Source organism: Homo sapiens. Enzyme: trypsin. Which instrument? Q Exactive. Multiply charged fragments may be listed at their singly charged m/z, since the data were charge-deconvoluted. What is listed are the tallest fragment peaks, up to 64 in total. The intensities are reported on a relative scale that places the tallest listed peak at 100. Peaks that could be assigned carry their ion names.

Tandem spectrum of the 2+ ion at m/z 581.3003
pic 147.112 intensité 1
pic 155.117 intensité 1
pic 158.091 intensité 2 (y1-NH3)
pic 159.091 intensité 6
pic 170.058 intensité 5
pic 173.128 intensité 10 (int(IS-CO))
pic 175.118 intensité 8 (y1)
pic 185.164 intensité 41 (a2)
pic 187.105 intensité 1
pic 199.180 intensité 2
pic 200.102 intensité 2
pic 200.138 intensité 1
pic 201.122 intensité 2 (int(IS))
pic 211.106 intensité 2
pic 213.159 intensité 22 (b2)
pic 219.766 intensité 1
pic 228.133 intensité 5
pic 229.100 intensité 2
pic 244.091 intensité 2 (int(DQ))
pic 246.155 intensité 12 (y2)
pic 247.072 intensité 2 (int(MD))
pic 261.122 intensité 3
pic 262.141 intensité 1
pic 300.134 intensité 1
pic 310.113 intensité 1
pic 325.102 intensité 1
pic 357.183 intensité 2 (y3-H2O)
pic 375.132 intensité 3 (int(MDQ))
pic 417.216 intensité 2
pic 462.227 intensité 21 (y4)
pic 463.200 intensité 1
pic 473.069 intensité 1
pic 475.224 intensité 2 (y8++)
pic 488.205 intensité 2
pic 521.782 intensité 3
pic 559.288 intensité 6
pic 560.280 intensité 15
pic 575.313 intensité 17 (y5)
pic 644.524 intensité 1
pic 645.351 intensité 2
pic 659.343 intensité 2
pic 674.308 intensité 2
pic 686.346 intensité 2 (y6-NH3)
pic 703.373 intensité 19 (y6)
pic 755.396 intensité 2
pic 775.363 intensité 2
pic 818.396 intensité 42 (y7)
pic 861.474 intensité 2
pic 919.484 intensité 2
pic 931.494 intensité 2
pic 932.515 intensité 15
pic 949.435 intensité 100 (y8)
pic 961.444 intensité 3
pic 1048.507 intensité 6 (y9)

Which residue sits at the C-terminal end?
R, that is, arginine.

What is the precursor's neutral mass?
With 1.00728 as the proton mass, (m/z − 1.00728) × 2 = 1160.586 Da.

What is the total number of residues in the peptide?
Peptide length = 10 residues.

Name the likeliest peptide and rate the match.
LVMDQISEAR, probability 99%

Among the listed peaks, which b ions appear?
b2.

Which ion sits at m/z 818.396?
The signal at m/z 818.396 is annotated y7: the last 7 residues (DQISEAR), charge 1+.